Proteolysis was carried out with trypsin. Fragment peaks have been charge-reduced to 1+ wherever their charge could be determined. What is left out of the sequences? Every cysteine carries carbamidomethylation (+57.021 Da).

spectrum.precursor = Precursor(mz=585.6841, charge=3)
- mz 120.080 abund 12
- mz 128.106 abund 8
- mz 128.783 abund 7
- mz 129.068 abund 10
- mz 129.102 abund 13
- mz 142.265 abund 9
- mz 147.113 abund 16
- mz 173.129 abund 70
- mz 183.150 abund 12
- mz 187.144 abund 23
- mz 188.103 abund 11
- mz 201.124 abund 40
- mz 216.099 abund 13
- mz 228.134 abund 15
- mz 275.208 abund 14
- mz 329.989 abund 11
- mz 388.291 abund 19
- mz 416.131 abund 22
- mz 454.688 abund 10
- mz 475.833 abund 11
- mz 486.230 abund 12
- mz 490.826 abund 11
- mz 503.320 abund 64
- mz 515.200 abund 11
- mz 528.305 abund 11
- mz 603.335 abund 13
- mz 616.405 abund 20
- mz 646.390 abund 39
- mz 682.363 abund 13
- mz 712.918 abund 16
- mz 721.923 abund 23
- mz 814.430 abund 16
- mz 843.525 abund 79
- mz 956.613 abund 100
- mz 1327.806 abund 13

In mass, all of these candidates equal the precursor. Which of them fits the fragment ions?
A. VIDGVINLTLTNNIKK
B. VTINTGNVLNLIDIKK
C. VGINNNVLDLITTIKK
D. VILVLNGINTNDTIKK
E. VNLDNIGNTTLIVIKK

B, i.e. VTINTGNVLNLIDIKK. Matches (b and y ions) = 3 for A, 9 for B, 3 for C, 3 for D and 3 for E.

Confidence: 99%
Assigned peaks: y1-H2O = 129.102, y1 = 147.113, a2 = 173.129, int NT-CO = 188.103, b2 = 201.124, int NT = 216.099, int IN = 228.134, y2 = 275.208, y3 = 388.291, y4 = 503.320, y5 = 616.405, y13-NH3 2+ = 712.918, y7 = 843.525, y8 = 956.613, y12 = 1327.806